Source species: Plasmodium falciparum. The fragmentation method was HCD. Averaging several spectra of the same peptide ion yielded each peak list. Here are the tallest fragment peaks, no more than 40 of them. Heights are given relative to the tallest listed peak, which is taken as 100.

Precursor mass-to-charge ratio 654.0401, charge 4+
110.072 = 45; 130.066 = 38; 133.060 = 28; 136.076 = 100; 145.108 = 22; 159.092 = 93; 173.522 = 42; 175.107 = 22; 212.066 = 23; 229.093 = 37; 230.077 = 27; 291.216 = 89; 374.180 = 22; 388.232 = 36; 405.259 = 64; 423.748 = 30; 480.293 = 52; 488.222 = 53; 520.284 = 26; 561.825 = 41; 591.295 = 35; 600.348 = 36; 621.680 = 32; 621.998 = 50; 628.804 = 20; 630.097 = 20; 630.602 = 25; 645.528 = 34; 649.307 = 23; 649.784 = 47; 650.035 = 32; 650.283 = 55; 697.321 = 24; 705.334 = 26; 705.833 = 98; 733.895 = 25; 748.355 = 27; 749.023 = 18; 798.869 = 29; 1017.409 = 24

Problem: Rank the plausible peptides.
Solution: [iTRAQ4plex]-NDNWNDNWNDK[iTRAQ4plex]C[Carbamidomethyl]NDDNK[iTRAQ4plex]
Probability correct: 0.99
Alternative assignments: none

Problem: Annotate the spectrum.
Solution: 291.216 y1+; 405.259 y2+; 520.284 y3+; 591.295 y7++; 705.833 y9++; 798.869 y10++; 374.180 b2+; 488.222 b3+; 1017.409 b7+; 388.232 y2-NH3+; 697.321 y9-NH3++; 649.784 precursor-NH3++++; 230.077 DN internal; 159.092 imm W; 145.108 cleaved tag; 650.035 precursor-NH3++++ 13C; 650.283 precursor-NH3++++ 13C2

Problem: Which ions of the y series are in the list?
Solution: y1, y2, y3, y7, y9 and y10.

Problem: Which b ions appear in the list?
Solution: b2, b3 and b7.

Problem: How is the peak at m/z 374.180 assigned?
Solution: The annotation at m/z 374.180 is b2+, which stands for the first 2 residues (ND), charge 1+.